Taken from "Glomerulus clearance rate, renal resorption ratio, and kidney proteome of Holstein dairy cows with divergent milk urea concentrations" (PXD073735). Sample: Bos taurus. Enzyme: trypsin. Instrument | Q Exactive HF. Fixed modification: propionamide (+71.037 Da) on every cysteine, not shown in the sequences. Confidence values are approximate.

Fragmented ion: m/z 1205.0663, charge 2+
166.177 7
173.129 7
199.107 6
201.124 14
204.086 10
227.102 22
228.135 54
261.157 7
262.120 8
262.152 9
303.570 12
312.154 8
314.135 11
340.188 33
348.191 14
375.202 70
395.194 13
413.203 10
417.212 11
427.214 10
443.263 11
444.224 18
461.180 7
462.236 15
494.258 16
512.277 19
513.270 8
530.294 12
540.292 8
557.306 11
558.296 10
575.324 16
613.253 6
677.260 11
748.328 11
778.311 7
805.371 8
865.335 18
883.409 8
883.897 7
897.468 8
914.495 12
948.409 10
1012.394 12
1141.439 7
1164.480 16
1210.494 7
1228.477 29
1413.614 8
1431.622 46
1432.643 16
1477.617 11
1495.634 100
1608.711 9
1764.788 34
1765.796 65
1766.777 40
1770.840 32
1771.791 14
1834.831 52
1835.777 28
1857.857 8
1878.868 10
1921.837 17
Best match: LNFLSPELPAVSEFSTSETM(ox)GH [0.98]
Calculated monoisotopic mass: 2408.1206 Da
Mass error: -1.1 ppm
Explained intensity: 56%
Bond coverage: 13 of 21
Taxon: Bos taurus
Measured neutral mass: 2408.118 Da
Peptide ends: one end was not made by the enzyme
Order not shown by the fragments: L1-N2, P6-E7, P9-V11, S17-E18, T19-H22
Matched peaks: int(LS-28) 173.129, int(PE-28) 199.107, int(LS) 201.124, int(PE) 227.102, b_2 228.135, int(FL) 261.157, int(NF) 262.120, int(SPE) 314.135, int(PEL) 340.188, int(FLS) 348.191, b_3 375.202, y_4 461.180, int(NFLS) 462.236, b_5-18 557.306, b_5-17 558.296, b_5 575.324, y_6-64 613.253, y_6 677.260, y_14^2 748.328, y_7 778.311, y_8 865.335, b_8-17 897.468, b_8 914.495, y_9-64 948.409, y_9 1012.394, y_10 1141.439, y_11-64 1164.480, y_11 1228.477, y_14-18 1477.617, y_14 1495.634, y_15 1608.711, y_17 1834.831, y_18-64 1857.857, y_18 1921.837